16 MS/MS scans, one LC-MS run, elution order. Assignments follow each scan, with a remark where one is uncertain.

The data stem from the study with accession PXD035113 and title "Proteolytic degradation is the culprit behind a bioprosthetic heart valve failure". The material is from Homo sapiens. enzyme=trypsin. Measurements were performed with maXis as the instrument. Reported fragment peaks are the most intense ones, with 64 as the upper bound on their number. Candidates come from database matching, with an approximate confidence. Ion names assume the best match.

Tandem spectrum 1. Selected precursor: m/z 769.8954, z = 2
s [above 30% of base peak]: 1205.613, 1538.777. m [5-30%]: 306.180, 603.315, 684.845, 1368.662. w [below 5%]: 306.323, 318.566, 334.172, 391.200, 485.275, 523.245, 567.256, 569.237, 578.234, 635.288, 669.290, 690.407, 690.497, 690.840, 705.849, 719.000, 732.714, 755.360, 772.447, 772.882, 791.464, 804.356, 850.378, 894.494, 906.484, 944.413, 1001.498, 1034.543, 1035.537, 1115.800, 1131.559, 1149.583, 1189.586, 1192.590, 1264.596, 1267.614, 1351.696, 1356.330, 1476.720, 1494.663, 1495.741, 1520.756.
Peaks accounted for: y6 = 690.407, y7 = 791.464, y8 = 906.484, y9 = 1034.543, y11 = 1205.613, y11++ = 603.315, y12 = 1368.662, y12++ = 684.845, b2 = 334.172, b3 = 391.200, b11 = 1264.596, y10-NH3 = 1131.559, a2 = 306.180, prec = 1538.777
Peptide: [Carbamidomethyl]-IYGNQDTSSQLKK
Estimated confidence: 0.85
Not ruled out: none
Explained intensity: 73%

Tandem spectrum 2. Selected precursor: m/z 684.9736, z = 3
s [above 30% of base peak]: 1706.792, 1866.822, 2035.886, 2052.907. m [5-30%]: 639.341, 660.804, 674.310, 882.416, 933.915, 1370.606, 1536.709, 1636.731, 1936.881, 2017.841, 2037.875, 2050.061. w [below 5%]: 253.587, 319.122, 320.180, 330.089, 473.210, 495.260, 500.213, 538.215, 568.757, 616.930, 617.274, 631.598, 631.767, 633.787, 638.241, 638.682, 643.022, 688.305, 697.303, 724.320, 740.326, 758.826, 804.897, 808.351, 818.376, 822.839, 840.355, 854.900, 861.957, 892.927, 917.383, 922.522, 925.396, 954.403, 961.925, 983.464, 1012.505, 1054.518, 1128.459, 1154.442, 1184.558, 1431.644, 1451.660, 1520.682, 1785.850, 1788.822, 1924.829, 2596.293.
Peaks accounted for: y5 = 697.303, y6 = 882.416, y7 = 983.464, y8 = 1054.518, y10++ = 660.804, y12 = 1536.709, y13++ = 818.376, y14 = 1706.792, y15 = 1866.822, y15++ = 933.915, b8++ = 500.213, b12++ = 758.826, b13++ = 822.839, y11-H2O = 1431.644, y15-NH3++ = 925.396, a2 = 319.122, prec = 2052.907
Peptide: WC[Carbamidomethyl]AVSEHEATK[Carbamidomethyl]C[Carbamidomethyl]QSFR
Estimated confidence: 0.90
Not ruled out: none
Explained intensity: 49%

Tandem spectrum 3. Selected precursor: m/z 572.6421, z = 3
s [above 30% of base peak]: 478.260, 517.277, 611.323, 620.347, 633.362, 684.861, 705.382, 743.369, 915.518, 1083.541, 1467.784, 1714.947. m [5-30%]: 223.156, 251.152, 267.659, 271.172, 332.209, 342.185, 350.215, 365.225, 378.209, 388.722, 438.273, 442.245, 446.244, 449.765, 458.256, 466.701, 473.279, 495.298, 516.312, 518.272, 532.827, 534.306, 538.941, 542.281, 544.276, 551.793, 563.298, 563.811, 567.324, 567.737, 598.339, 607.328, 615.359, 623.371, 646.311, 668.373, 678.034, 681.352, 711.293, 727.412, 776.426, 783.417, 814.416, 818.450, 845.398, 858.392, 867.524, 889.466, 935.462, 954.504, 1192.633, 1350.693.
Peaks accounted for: y4 = 446.244, y5 = 517.277, y6 = 646.311, y7 = 743.369, y8 = 858.392, y10 = 1083.541, y10++ = 542.281, b2 = 251.152, b3 = 350.215, b5 = 534.306, b5++ = 267.659, b6 = 633.362, b3-H2O = 332.209, b6-H2O = 615.359, a2 = 223.156
Peptide: HLVTT[Dehydrated]VPKDPEAAEAR
Estimated confidence: 0.45
Not ruled out: HLVT[Dehydrated]TVPKDPEAAEAR 0.40

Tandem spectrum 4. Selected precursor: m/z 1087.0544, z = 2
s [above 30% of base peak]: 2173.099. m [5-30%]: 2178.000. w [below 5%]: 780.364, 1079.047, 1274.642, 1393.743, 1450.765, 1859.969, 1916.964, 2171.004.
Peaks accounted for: y14 = 1393.743, y15 = 1450.765, y20 = 1859.969, b10 = 780.364, prec = 2173.099
Peptide: GAQGP[Oxidation]AGPAGPP[Oxidation]GLIGEQGISGPR
Estimated confidence: 0.15
Not ruled out: GAQGPAGP[Oxidation]AGPP[Oxidation]GLIGEQGISGPR 0.15

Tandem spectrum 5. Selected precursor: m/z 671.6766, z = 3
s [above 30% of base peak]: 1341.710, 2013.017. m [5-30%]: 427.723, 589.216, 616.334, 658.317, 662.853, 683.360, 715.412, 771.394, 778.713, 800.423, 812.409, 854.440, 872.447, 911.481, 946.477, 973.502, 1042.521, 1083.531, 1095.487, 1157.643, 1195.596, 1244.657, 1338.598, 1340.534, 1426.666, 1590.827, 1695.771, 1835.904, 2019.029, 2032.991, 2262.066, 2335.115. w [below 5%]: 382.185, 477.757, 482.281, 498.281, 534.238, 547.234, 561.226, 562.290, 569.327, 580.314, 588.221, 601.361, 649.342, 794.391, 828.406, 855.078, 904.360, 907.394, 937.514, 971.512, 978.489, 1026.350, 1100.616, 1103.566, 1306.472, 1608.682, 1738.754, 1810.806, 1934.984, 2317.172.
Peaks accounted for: y4 = 482.281, y6 = 683.360, y7 = 812.409, y8 = 911.481, y9 = 1042.521, b6 = 658.317, b7 = 771.394, b8 = 872.447, b9 = 971.512, y7-H2O = 794.391, y10-H2O++ = 562.290, y15-NH3++ = 828.406, b8-H2O = 854.440, b8-H2O++ = 427.723, b9-NH3++ = 477.757, prec = 2013.017
Peptide: RPSTDTITVMVENSHGLR
Estimated confidence: 0.90
Not ruled out: none
Explained intensity: 25%

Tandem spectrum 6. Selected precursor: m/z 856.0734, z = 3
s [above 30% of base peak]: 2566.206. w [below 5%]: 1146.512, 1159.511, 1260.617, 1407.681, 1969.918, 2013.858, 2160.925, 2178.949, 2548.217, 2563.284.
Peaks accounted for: y10 = 1260.617, y11 = 1407.681, y16 = 1969.918, b10 = 1159.511, b18 = 2178.949, b19++ = 1146.512, b17-H2O = 2013.858, b18-H2O = 2160.925, prec = 2566.206
Peptide: RPEVDVMC[Carbamidomethyl]TAFHDNEETFLKK
Estimated confidence: 0.90
Not ruled out: none
Explained intensity: 96%

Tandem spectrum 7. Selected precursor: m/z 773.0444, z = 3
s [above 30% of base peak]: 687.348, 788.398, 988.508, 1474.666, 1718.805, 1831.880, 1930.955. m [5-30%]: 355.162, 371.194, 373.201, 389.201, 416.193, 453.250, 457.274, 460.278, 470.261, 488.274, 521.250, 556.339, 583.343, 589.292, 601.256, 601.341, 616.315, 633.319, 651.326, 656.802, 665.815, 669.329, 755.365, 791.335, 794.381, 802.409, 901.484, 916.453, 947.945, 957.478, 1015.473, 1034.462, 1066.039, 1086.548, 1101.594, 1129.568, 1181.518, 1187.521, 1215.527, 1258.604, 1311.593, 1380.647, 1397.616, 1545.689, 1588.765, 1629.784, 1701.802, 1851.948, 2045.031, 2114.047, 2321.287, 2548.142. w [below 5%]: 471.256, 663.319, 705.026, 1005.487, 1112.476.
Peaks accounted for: no assignments
Peptide: unknown

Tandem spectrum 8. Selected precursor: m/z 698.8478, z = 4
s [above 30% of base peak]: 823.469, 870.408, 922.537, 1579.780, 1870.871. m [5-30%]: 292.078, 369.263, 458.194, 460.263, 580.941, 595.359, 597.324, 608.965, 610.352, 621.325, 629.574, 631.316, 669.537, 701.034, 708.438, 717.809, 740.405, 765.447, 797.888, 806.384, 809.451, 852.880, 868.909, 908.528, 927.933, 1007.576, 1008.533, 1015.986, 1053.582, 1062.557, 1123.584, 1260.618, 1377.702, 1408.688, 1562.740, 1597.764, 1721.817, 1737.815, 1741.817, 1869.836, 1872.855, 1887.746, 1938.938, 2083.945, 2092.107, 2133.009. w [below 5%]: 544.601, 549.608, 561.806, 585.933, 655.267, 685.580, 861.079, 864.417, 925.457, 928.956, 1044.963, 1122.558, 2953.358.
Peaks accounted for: no assignments
Peptide: none found

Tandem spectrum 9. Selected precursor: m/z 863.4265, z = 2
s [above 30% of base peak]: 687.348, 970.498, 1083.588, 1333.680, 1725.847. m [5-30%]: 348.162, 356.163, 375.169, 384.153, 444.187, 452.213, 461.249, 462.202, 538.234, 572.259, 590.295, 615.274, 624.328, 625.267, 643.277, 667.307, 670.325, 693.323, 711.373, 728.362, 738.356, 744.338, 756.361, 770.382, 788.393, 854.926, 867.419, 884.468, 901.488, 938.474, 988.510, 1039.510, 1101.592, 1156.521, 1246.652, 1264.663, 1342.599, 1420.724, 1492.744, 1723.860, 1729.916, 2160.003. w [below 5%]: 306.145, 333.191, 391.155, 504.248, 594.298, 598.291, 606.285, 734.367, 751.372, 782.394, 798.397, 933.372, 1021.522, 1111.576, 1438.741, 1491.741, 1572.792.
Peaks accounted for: y2 = 333.191, y3 = 461.249, y4 = 590.295, y5 = 687.348, y6 = 788.393, y7 = 901.488, y8 = 970.498, y9 = 1083.588, y10 = 1246.652, y11 = 1333.680, y12 = 1420.724, y13 = 1491.741, b3 = 306.145, b6 = 643.277, b7 = 756.361, b9 = 938.474, b10 = 1039.510, y5-NH3 = 670.325, y6-H2O = 770.382, y7-NH3 = 884.468, b4-H2O = 375.169, b5-H2O = 462.202, b6-H2O = 625.267, b7-H2O = 738.356, a7 = 728.362, prec-NH3++ = 854.926, prec = 1725.847, internal EQW = 444.187
Peptide: YAASSYLS[Dehydrated]LTPEQWK
Estimated confidence: 0.90
Not ruled out: none
Explained intensity: 68%

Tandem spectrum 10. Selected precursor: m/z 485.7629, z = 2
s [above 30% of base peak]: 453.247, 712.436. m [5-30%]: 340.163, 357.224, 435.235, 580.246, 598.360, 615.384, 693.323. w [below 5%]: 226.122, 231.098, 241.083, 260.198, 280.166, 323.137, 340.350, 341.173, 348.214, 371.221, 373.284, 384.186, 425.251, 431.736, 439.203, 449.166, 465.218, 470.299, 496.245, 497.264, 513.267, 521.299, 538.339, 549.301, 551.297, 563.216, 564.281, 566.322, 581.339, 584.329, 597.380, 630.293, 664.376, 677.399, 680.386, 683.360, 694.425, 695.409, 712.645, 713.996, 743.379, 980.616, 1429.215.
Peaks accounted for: y2 = 260.198, y3 = 373.284, y5 = 615.384, y6 = 712.436, y4-NH3 = 470.299, y5-NH3 = 598.360, y6-NH3 = 695.409, y6-NH3++ = 348.214, b2-H2O = 241.083, b5-H2O = 580.246, b6-H2O = 693.323, a2 = 231.098, internal PQN = 340.163, internal PQNL = 453.247
Peptide: EEPQNLIK
Estimated confidence: 0.99
Not ruled out: none
Explained intensity: 68%

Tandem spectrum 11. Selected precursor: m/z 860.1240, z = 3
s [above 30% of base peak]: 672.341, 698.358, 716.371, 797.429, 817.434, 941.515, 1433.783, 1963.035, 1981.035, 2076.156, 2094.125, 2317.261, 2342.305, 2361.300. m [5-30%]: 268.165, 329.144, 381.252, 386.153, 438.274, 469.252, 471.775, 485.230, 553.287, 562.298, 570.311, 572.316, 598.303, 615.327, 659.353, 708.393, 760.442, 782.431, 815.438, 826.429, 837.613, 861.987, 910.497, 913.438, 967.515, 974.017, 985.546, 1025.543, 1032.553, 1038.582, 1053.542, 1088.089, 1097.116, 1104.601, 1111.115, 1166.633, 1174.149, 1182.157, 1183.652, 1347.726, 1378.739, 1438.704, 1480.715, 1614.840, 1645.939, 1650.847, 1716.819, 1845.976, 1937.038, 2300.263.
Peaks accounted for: y6 = 659.353, y7 = 716.371, y8 = 815.438, y10 = 985.546, y19 = 1981.035, y20 = 2094.125, y21++ = 1097.116, y23 = 2361.300, b4 = 386.153, b6 = 598.303, b14 = 1480.715, b16 = 1650.847, y4-H2O = 469.252, y7-H2O = 698.358, y8-H2O = 797.429, y9-H2O = 910.497, y10-H2O = 967.515, y19-H2O = 1963.035, y20-H2O = 2076.156, y20-H2O++ = 1038.582, y21-H2O++ = 1088.089, a6 = 570.311, internal PAV = 268.165, internal PAVL = 381.252, internal PIDHV = 562.298
Peptide: GC[Carbamidomethyl]PAVLPIDHVYGTLGIVGATT[Dehydrated]TQR
Estimated confidence: 0.15
Not ruled out: GC[Carbamidomethyl]PAVLPIDHVYGTLGIVGATTT[Dehydrated]QR 0.15; GC[Carbamidomethyl]PAVLPIDHVYGTLGIVGAT[Dehydrated]TTQR 0.10

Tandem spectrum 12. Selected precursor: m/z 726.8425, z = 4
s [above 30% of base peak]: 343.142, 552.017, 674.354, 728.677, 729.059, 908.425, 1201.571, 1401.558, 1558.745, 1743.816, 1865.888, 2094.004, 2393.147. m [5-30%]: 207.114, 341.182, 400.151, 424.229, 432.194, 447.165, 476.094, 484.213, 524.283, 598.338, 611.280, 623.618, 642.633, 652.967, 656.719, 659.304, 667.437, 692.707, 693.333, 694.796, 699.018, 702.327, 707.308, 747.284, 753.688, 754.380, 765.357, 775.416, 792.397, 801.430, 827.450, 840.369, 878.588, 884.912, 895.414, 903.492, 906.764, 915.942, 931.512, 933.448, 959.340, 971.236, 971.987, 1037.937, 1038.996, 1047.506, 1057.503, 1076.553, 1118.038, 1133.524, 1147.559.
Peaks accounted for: y5 = 674.354, y6 = 775.416, y15 = 1865.888, y15++ = 933.448, y17 = 2094.004, y17++ = 1047.506, y19++ = 1147.559, y19+++ = 765.357, y20 = 2393.147, b5 = 611.280, y17-NH3++ = 1038.996, a2 = 207.114
Peptide: AYNYVAQ[Deamidated]EVDDYHAFQTLTHIYNK
Estimated confidence: 0.35
Not ruled out: AYN[Deamidated]YVAQEVDDYHAFQTLTHIYNK 0.10; AYNYVAQEVDDYHAFQTLTHIYNK picked at isotope +1 0.05

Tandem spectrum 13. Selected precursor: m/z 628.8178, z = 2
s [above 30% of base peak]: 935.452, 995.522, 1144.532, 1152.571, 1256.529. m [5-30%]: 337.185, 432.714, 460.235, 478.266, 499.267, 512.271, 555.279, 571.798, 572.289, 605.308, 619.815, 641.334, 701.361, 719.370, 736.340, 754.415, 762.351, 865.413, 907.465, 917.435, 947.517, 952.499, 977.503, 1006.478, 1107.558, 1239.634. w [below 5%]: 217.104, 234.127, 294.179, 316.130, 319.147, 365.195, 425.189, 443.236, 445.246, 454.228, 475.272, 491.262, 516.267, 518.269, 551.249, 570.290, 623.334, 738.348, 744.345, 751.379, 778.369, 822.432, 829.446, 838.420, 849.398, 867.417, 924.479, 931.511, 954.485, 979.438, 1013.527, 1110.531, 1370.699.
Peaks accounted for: y4 = 478.266, y5 = 641.334, y6 = 754.415, y8 = 924.479, y9 = 995.522, y10++ = 571.798, b10 = 1110.531, y5-H2O = 623.334, y8-NH3 = 907.465, y8-NH3++ = 454.228, y9-H2O = 977.503, b3-NH3 = 316.130, b7-NH3 = 762.351, b9-H2O = 979.438, a2 = 234.127, prec-H2O++ = 619.815
Peptide: NFAT[Dehydrated]SLYSMIK
Estimated confidence: 0.55
Not ruled out: NFATS[Dehydrated]LYSMIK 0.35

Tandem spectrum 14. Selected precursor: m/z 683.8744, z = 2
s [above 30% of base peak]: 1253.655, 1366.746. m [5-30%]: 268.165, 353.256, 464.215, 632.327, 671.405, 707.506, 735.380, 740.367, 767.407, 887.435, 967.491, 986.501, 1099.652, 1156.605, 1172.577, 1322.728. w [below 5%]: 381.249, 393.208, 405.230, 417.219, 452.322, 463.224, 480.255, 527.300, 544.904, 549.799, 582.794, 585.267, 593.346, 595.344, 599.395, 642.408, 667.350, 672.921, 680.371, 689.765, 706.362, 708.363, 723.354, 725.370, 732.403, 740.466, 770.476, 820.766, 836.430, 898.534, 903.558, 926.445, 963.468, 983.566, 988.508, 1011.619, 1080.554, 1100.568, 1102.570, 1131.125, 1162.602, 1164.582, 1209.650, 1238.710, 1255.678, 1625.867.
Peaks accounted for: y3 = 464.215, y5 = 740.367, y6 = 887.435, y7 = 986.501, y9 = 1156.605, y10 = 1253.655, b3 = 268.165, b4 = 381.249, b7 = 740.466, a4 = 353.256, prec = 1366.746
Peptide: LPGLVFLYM[Carbamidomethyl]EK
Estimated confidence: 0.45
Not ruled out: LPGLVFLYME[Carbamidomethyl]K 0.25

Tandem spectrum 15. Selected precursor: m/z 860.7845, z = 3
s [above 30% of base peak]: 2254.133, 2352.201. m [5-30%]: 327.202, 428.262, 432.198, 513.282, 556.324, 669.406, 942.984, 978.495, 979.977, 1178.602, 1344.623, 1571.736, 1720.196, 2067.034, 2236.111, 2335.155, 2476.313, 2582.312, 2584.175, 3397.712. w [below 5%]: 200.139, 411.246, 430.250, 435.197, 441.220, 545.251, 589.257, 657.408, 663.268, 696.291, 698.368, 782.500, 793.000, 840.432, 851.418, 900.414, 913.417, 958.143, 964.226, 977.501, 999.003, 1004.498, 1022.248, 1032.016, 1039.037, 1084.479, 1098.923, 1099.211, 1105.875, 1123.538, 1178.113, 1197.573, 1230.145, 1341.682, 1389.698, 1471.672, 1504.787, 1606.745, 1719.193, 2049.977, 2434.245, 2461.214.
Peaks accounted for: y4 = 428.262, y5 = 556.324, y6 = 669.406, y7 = 782.500, y12 = 1341.682, y13 = 1504.787, y18++ = 977.501, y20 = 2254.133, b3 = 327.202, b4 = 513.282, b6 = 698.368, y20-H2O = 2236.111, y21-H2O = 2335.155, b18-NH3++ = 1004.498, a2 = 200.139
Peptide: NLVWNAGALHYSDEVEIIQGLT[Dehydrated]R
Estimated confidence: 0.35
Not ruled out: none

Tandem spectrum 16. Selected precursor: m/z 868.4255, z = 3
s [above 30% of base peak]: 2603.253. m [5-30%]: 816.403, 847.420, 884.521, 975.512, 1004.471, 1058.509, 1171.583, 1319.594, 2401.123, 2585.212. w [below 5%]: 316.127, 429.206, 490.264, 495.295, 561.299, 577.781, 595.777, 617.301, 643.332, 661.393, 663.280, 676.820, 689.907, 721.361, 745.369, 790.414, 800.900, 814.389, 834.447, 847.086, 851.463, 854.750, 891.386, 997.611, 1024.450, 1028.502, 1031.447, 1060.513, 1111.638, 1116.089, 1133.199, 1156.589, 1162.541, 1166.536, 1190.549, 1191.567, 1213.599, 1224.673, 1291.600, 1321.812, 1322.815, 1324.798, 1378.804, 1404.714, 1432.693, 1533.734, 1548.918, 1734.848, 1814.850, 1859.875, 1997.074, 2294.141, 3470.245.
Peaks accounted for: y5 = 617.301, y6 = 745.369, y7 = 816.403, y9 = 1058.509, y10 = 1171.583, y20++ = 1156.589, b6 = 663.280, b8 = 891.386, b9 = 1004.471, b10 = 1190.549, b10++ = 595.777, b11 = 1319.594, b12 = 1432.693, y10-NH3++ = 577.781, y20-H2O = 2294.141, b20-H2O++ = 1191.567, a11 = 1291.600, prec-CH4SO+++ = 847.086, prec = 2603.253, prec-CH4SO+++ 13C = 847.420
Peptide: [Carbamidomethyl]-SM[Oxidation]GGKEDLIWELLNQAQEHFGK
Estimated confidence: 0.35
Not ruled out: SM[Oxidation]GGK[Carbamidomethyl]EDLIWELLNQAQEHFGK 0.20; SM[Oxidation]GGKE[Carbamidomethyl]DLIWELLNQAQEHFGK 0.10